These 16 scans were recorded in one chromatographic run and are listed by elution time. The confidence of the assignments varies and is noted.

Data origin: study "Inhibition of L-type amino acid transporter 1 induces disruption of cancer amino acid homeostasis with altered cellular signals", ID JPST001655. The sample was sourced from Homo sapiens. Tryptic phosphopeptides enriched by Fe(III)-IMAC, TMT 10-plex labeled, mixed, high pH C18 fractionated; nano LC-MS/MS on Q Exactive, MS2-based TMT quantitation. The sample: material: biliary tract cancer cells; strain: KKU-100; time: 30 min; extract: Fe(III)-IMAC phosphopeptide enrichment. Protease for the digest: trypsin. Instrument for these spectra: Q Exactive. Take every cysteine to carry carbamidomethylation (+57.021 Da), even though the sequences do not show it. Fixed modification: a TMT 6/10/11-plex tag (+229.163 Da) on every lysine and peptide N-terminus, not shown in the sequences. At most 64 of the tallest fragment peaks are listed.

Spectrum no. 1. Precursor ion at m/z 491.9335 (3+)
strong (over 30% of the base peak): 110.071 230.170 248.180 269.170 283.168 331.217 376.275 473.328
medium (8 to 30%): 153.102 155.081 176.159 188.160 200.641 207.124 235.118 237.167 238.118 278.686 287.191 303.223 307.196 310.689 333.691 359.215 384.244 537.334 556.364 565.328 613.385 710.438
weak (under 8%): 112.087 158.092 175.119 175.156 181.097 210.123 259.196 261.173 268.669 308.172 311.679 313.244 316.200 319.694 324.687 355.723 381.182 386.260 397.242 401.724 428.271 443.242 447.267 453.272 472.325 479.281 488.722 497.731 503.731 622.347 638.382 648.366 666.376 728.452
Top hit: TPHTPGT(+79.97)PK
Confidence in the match: almost certain, 99%
Fragment matches: 473.328 = y(2); 230.170 = intact tag; 331.217 = b(1); 110.071 = imm. H; 376.275 = y(1); 283.168 = b(3) 2+; 237.167 = y(2) 2+; 565.328 = b(3); 307.196 = y(4)-H3PO4 2+; 613.385 = y(4)-H3PO4; 235.118 = int PH; 556.364 = y(3)-H3PO4; 537.334 = a(3); 333.691 = b(4) 2+; 303.223 = a(1); 278.686 = y(3)-H3PO4 2+; 710.438 = y(5)-H3PO4; 155.081 = int PG; 207.124 = int PH-CO; 324.687 = b(4)-H2O 2+; 428.271 = b(2); 638.382 = a(4); 355.723 = y(5)-H3PO4 2+; 666.376 = b(4); 401.724 = b(6)-H2O 2+; 648.366 = b(4)-H2O

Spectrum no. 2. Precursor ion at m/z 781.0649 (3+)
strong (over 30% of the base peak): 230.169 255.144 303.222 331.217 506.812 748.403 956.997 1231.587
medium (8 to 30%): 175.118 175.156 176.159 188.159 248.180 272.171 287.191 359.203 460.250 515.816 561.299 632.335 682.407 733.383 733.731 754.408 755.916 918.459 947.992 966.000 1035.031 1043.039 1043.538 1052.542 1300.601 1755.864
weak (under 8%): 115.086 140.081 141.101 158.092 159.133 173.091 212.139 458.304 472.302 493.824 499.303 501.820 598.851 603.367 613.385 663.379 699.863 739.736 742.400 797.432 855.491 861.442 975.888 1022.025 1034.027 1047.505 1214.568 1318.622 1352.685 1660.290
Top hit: TPASKS(+79.97)PSEGQTATTSPR
Confidence in the match: highly likely, 95%
Fragment matches: 230.169 = intact tag; 331.217 = b(1); 506.812 = b(6)-H3PO4 2+; 748.403 = precursor-H3PO4 3+; 1231.587 = y(12); 303.222 = a(1); 255.144 = y(2)-NH3; 956.997 = y(17)-H3PO4 2+; 918.459 = y(9); 175.118 = y(1); 272.171 = y(2); 632.335 = y(6); 755.916 = b(11)-H3PO4 2+; 1300.601 = y(13)-H3PO4; 561.299 = y(5); 733.383 = y(7); 359.203 = y(3); 460.250 = y(4); 1047.505 = y(10); 663.379 = b(9)-H3PO4 2+; 1214.568 = y(12)-NH3; 472.302 = b(5) 2+; 173.091 = int TA; 861.442 = y(8); 613.385 = int PASK; 598.851 = b(8)-H3PO4 2+; 499.303 = b(3); 158.092 = y(1)-NH3

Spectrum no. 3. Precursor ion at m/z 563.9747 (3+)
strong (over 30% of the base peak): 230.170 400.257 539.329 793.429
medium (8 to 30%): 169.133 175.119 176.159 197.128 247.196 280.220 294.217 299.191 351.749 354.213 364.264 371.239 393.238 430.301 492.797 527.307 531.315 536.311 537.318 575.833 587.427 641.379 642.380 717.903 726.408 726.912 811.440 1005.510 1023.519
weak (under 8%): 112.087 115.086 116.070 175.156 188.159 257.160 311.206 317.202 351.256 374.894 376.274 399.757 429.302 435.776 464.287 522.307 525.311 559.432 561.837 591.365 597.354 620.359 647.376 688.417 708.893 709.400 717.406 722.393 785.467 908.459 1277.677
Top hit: S(+79.97)PGTPRPPGASK
Confidence in the match: more likely than not, 65%
Next best: SPGT(+79.97)PRPPGASK, less likely, 25%
Same sequence; the site is what is uncertain.
Fragment matches for the first candidate: 230.170 = intact tag; 531.315 = precursor-H3PO4 3+; 393.238 = y(6) 2+; 785.467 = y(6); 688.417 = y(5); 647.376 = y(11) 2+; 112.087 = imm. R-NH3; 376.274 = y(1); 591.365 = y(4)

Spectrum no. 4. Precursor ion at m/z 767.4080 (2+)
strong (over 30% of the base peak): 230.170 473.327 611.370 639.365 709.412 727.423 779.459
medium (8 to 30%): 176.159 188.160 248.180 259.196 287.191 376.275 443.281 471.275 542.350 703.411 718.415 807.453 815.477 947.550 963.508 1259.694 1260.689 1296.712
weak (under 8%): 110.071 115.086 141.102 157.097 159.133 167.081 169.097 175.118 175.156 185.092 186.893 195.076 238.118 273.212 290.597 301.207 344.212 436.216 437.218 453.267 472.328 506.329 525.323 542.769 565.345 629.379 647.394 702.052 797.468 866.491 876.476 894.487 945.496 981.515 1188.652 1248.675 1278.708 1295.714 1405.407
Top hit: GPSPAPASS(+79.97)PK
Confidence in the match: almost certain, 99%
Fragment matches: 230.170 = intact tag; 473.327 = y(2); 611.370 = a(5); 639.365 = b(5); 779.459 = a(7); 471.275 = b(3); 718.415 = precursor-H3PO4 2+; 287.191 = b(1); 963.508 = b(9)-H3PO4; 443.281 = a(3); 807.453 = b(7); 376.275 = y(1); 259.196 = a(1); 542.350 = y(3)-H3PO4; 894.487 = b(8); 453.267 = b(3)-H2O; 866.491 = a(8); 797.468 = y(6)-H3PO4; 629.379 = y(4)-H3PO4; 876.476 = b(8)-H2O

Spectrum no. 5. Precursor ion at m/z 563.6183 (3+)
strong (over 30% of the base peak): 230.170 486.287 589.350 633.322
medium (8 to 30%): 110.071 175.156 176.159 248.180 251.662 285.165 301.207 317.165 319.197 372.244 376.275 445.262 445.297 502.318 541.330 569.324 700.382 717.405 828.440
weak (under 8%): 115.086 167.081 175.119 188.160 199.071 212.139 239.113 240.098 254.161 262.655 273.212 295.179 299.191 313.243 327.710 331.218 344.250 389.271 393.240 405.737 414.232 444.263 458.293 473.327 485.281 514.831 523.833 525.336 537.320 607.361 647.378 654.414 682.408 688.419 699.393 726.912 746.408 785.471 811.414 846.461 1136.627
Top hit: AANM(+15.99)LQQSGS(+79.97)K
Confidence in the match: almost certain, 99%
Fragment matches: 486.287 = b(3); 230.170 = intact tag; 633.322 = b(4); 589.350 = y(4)-H3PO4; 502.318 = y(3)-H3PO4; 376.275 = y(1); 569.324 = b(4)-CH4SO; 372.244 = b(2); 445.297 = y(2)-H3PO4; 717.405 = y(5)-H3PO4; 301.207 = b(1); 251.662 = y(3)-H3PO4 2+; 746.408 = b(5); 458.293 = a(3); 682.408 = b(5)-CH4SO; 344.250 = a(2); 273.212 = a(1); 295.179 = y(4)-H3PO4 2+

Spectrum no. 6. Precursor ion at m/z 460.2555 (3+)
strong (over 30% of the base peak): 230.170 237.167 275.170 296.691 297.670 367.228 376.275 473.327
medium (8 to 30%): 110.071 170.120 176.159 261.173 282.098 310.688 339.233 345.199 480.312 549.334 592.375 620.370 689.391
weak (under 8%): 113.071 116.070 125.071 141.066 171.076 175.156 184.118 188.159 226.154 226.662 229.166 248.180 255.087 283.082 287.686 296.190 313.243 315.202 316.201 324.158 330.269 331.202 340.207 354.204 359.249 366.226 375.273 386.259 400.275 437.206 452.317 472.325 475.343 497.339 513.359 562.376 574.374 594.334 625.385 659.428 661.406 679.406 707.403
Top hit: HLS(+79.97)ASTPK
Confidence in the match: almost certain, 99%
Fragment matches: 473.327 = y(2); 230.170 = intact tag; 367.228 = b(1); 376.275 = y(1); 275.170 = b(3)-H3PO4 2+; 237.167 = y(2) 2+; 549.334 = b(3)-H3PO4; 339.233 = a(1); 480.312 = b(2); 620.370 = b(4)-H3PO4; 110.071 = imm. H; 310.688 = b(4)-H3PO4 2+; 184.118 = b(1) 2+; 707.403 = b(5)-H3PO4; 574.374 = y(3); 324.158 = b(3) 2+; 452.317 = a(2); 354.204 = b(5)-H3PO4 2+; 359.249 = y(1)-NH3; 661.406 = y(4)

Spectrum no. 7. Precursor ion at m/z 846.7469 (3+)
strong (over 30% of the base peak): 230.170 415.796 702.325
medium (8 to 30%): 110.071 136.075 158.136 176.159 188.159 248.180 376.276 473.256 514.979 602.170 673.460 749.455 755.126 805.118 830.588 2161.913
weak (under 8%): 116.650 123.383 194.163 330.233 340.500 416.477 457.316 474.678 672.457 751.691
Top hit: GADNDGSGSESGYTT(+79.97)PKK
Confidence in the match: more likely than not, 80%
Next best: none of these, less likely, 20%
Fragment matches: 230.170 = intact tag; 415.796 = y(3) 2+; 702.325 = b(5); 376.276 = y(1); 473.256 = b(3); 136.075 = imm. Y; 830.588 = y(3); 457.316 = y(4)-H3PO4 2+; 330.233 = a(2)

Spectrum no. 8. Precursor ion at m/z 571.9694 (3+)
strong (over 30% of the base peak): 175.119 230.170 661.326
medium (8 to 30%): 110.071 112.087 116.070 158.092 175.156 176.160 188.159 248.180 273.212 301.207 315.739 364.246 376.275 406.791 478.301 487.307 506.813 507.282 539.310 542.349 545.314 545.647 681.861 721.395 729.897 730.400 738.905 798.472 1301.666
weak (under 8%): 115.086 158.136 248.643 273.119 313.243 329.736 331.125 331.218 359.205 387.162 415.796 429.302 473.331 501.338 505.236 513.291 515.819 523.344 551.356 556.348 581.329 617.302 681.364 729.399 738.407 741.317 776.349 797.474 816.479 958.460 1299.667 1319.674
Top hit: AKS(+79.97)LDGVTNDR
Confidence in the match: almost certain, 99%
Fragment matches: 230.170 = intact tag; 175.119 = y(1); 661.326 = y(6); 539.310 = precursor-H3PO4 3+; 478.301 = b(5)-H3PO4 2+; 364.246 = b(3)-H3PO4 2+; 506.813 = b(6)-H3PO4 2+; 158.092 = y(1)-NH3; 273.212 = a(1); 301.207 = b(1); 112.087 = imm. R-NH3; 776.349 = y(7); 556.348 = b(7)-H3PO4 2+; 329.736 = b(2) 2+; 273.119 = y(2)-NH3; 387.162 = y(3)-NH3; 958.460 = y(9)-H3PO4; 505.236 = y(4); 331.125 = int TND; 797.474 = a(3)

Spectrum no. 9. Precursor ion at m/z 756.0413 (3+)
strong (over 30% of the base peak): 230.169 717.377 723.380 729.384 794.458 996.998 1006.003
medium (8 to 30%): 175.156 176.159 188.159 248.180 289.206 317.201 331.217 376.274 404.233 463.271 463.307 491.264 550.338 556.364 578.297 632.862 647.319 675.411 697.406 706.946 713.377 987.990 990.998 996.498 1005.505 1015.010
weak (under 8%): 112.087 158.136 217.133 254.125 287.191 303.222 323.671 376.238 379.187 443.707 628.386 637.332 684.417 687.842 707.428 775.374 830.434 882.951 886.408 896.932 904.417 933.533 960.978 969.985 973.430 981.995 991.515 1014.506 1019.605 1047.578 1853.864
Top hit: SSSSS(+79.97)QESLNRPFSSK
Confidence in the match: highly likely, 95%
Fragment matches: 230.169 = intact tag; 794.458 = y(5); 723.380 = precursor-H3PO4 3+; 550.338 = y(3); 632.862 = y(9) 2+; 376.274 = y(1); 491.264 = b(3); 317.201 = b(1); 463.307 = y(2); 647.319 = b(5)-H3PO4; 404.233 = b(2); 697.406 = y(4); 463.271 = a(3); 289.206 = a(1); 578.297 = b(4); 933.533 = y(6)-NH3; 1047.578 = y(7)-NH3; 896.932 = b(15)-H3PO4 2+; 376.238 = a(2); 112.087 = imm. R-NH3; 775.374 = b(6)-H3PO4; 882.951 = y(14)-H3PO4 2+; 687.842 = b(11)-H3PO4 2+; 904.417 = b(7)-H3PO4

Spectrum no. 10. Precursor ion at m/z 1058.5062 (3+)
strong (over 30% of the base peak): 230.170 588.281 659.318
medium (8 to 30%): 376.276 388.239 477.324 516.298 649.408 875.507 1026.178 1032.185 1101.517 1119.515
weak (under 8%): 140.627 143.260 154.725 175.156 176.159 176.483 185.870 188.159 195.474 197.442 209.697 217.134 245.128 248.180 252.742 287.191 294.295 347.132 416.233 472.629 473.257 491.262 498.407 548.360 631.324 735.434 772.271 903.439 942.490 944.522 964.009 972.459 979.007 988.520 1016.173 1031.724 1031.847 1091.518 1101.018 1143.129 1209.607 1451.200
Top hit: GEGDAPFSEPGTTSTQRPSS(+79.97)PETATK
Confidence in the match: highly likely, 85%
Next best: none of these, less likely, 15%
Fragment matches: 588.281 = b(4); 230.170 = intact tag; 659.318 = b(5); 875.507 = y(6); 1101.517 = b(9)-H2O; 1119.515 = b(9); 376.276 = y(1); 477.324 = y(2); 388.239 = a(2); 649.408 = y(4); 416.233 = b(2); 903.439 = b(7); 944.522 = y(7)-H3PO4; 1091.518 = a(9); 548.360 = y(3); 473.257 = b(3); 1101.018 = b(20)-H3PO4 2+; 979.007 = y(17)-H3PO4 2+; 287.191 = b(1); 972.459 = b(8)-H2O; 245.128 = int PF; 631.324 = a(5); 217.134 = int PF-CO

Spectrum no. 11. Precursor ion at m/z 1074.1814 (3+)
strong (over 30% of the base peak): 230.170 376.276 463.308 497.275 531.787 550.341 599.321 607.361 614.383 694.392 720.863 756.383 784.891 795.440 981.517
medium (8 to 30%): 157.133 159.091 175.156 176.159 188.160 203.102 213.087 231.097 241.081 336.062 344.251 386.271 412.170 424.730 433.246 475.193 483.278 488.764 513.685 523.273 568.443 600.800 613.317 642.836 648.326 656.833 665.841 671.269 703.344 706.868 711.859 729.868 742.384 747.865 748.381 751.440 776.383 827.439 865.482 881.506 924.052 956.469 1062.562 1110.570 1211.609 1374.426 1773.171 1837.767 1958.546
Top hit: RVEHNQS(+79.97)YSQAGITETEWTSGSSK
Confidence in the match: almost certain, 99%
Fragment matches: 230.170 = intact tag; 694.392 = y(5); 795.440 = y(6); 784.891 = b(12)-H3PO4 2+; 607.361 = y(4); 981.517 = y(7); 531.787 = b(7)-H3PO4 2+; 497.275 = b(6) 2+; 376.276 = y(1); 550.341 = y(3); 614.383 = b(3); 756.383 = b(11)-H3PO4 2+; 463.308 = y(2); 720.863 = b(10)-H3PO4 2+; 865.482 = b(5); 433.246 = b(5) 2+; 751.440 = b(4); 386.271 = b(1); 613.317 = b(8)-H3PO4 2+; 159.091 = imm. W; 1211.609 = y(9); 1062.562 = b(7)-H3PO4; 488.764 = b(6)-NH3 2+; 424.730 = b(5)-NH3 2+; 656.833 = b(9)-H3PO4 2+; 1110.570 = y(8); 213.087 = int TE-H2O; 231.097 = int TE; 203.102 = int TE-CO

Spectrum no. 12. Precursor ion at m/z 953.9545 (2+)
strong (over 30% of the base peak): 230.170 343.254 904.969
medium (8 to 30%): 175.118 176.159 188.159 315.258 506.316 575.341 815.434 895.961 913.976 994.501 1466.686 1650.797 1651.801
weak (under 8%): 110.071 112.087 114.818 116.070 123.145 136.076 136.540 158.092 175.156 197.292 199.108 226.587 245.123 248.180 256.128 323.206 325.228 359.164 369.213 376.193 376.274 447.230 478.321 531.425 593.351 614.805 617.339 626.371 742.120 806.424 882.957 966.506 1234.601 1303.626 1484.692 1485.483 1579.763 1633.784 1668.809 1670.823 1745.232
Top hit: LYS(+79.97)SGSSTPTGLAGGSR
Confidence in the match: about even, 45%
Next best: LYSSGSST(+79.97)PTGLAGGSR, less likely, 20%; LYSSGS(+79.97)STPTGLAGGSR, less likely, 10%; LYSS(+79.97)GSSTPTGLAGGSR, less likely, 10%; none of these, less likely, 15%
Same sequence; the site is what is uncertain.
Fragment matches for the first candidate: 230.170 = intact tag; 343.254 = b(1); 904.969 = precursor-H3PO4 2+; 315.258 = a(1); 506.316 = b(2); 1466.686 = y(16)-H3PO4; 815.434 = y(9); 575.341 = b(3)-H3PO4; 994.501 = b(8)-H3PO4; 175.118 = y(1); 447.230 = y(5); 158.092 = y(1)-NH3; 806.424 = b(6)-H3PO4; 369.213 = int PTGL; 617.339 = y(7); 1234.601 = y(14); 478.321 = a(2); 256.128 = int PTG; 1303.626 = y(15)-H3PO4; 376.193 = y(4); 112.087 = imm. R-NH3; 359.164 = y(4)-NH3; 245.123 = y(2)-NH3; 199.108 = int TP; 136.076 = imm. Y

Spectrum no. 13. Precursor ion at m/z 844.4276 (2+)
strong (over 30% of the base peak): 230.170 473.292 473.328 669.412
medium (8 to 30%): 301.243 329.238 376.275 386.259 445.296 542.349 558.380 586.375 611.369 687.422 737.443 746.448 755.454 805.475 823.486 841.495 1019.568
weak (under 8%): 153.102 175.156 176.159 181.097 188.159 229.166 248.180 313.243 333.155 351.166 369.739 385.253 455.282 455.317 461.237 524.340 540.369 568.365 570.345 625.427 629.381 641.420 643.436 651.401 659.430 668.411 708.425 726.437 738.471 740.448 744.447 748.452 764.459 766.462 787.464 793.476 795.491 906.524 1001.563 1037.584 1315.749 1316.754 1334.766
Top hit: VGSLT(+79.97)PPSS(+79.97)PK
Confidence in the match: highly likely, 95%
Fragment matches: 669.412 = b(5)-H3PO4; 473.328 = y(2); 230.170 = intact tag; 473.292 = b(3); 329.238 = b(1); 823.486 = y(6)-H3PO4; 586.375 = b(4); 386.259 = b(2); 558.380 = a(4); 301.243 = a(1); 542.349 = y(3)-H3PO4; 376.275 = y(1); 445.296 = a(3); 766.462 = b(6)-H3PO4; 629.381 = y(4)-H3PO4; 455.282 = b(3)-H2O; 726.437 = y(5)-H3PO4; 455.317 = y(2)-H2O; 568.365 = b(4)-H2O; 461.237 = y(6) 2+

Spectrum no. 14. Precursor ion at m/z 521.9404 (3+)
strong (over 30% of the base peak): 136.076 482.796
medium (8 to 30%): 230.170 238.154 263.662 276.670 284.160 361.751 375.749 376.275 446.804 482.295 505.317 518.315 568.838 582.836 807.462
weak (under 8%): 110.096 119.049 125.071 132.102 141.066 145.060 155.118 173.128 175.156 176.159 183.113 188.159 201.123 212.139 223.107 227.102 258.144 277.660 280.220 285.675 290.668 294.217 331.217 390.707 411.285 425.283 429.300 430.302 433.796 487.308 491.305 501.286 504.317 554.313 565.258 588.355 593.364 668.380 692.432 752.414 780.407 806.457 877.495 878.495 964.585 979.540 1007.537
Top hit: KYVDAETS(+79.97)L
Confidence in the match: more likely than not, 70%
Next best: KYVDAET(+79.97)SL, less likely, 25%
Same sequence; the site is what is uncertain.
Fragment matches for the first candidate: 482.796 = b(4) 2+; 136.076 = imm. Y; 518.315 = b(5) 2+; 230.170 = intact tag; 375.749 = b(2) 2+; 582.836 = b(6) 2+; 425.283 = b(3) 2+; 201.123 = y(2)-H3PO4; 294.217 = b(1) 2+; 964.585 = b(4); 132.102 = y(1)

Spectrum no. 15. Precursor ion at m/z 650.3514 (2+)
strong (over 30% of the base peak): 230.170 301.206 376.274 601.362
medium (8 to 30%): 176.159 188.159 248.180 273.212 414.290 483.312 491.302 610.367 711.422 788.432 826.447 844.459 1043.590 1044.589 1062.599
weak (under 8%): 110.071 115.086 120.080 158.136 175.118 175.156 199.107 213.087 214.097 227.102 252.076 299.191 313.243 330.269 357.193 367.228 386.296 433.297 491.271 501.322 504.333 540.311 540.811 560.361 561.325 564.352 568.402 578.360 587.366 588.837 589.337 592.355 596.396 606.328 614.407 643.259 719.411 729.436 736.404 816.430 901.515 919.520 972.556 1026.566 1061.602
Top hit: ALS(+79.97)LDDK
Confidence in the match: almost certain, 99%
Fragment matches: 230.170 = intact tag; 376.274 = y(1); 301.206 = b(1); 601.362 = precursor-H3PO4 2+; 491.302 = y(2); 273.212 = a(1); 826.447 = b(6)-H3PO4; 414.290 = b(2); 711.422 = b(5)-H3PO4; 483.312 = b(3)-H3PO4; 788.432 = y(5)-H3PO4; 606.328 = y(3); 386.296 = a(2); 901.515 = y(6)-H3PO4; 596.396 = b(4)-H3PO4; 719.411 = y(4)

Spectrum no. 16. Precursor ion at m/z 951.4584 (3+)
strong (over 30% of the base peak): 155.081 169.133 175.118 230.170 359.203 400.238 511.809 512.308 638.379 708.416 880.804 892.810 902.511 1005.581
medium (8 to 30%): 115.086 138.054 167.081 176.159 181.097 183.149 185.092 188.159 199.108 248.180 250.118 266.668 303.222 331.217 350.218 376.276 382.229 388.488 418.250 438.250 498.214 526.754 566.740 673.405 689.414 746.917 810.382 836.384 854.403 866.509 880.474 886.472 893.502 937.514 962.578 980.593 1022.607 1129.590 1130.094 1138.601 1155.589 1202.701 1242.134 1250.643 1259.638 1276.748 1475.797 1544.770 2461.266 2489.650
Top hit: TS(+79.97)PCQS(+79.97)PTISEGPVPSLPIRPSR
Confidence in the match: more likely than not, 70%
Next best: TS(+79.97)PCQSPT(+79.97)ISEGPVPSLPIRPSR, less likely, 10%; TS(+79.97)PCQSPTIS(+79.97)EGPVPSLPIRPSR, less likely, 10%; none of these, less likely, 10%
Same sequence; the site is what is uncertain.
Fragment matches for the first candidate: 400.238 = b(2)-H3PO4; 230.170 = intact tag; 359.203 = y(3); 1005.581 = y(9)-NH3; 512.308 = y(9) 2+ 13C; 708.416 = y(6)-NH3; 638.379 = y(12) 2+; 511.809 = y(9) 2+; 175.118 = y(1); 331.217 = b(1); 1022.607 = y(9); 498.214 = b(2); 303.222 = a(1); 893.502 = y(17)-NH3 2+